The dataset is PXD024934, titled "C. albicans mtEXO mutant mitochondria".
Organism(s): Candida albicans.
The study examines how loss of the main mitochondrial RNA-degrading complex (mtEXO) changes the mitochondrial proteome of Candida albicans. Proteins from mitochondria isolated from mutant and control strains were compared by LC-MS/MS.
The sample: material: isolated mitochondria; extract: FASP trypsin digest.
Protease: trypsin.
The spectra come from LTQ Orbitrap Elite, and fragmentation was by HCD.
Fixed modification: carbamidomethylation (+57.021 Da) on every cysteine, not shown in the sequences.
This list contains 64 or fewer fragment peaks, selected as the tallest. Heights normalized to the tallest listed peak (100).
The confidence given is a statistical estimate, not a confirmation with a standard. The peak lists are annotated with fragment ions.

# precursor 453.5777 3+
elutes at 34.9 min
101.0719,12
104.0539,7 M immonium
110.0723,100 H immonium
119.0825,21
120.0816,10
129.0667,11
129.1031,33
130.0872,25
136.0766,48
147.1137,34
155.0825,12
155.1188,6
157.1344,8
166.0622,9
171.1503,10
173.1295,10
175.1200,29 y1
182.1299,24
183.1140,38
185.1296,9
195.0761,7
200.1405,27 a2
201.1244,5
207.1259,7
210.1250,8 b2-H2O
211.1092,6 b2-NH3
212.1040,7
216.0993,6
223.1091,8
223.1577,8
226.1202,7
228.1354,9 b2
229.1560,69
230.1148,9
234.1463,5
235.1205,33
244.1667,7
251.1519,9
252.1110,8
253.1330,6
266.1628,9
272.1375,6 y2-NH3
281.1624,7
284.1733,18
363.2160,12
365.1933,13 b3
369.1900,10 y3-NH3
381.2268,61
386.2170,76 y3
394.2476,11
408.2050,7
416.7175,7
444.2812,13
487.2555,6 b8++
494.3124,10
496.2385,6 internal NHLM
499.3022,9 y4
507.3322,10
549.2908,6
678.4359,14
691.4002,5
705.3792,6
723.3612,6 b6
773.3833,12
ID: LNHLMNHIPNR
How sure: very strong, 99%
PTMs: none
Mass error: +5.5 ppm
Share of listed intensity explained: 30%
Backbone bonds with an ion: 6 of 10
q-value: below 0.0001
Protein match: Bifunctional AAA family ATPase chaperone/translocase (CAALFM_CR05970CA, Q5A283)
Residues: 290-300
Organism: Candida albicans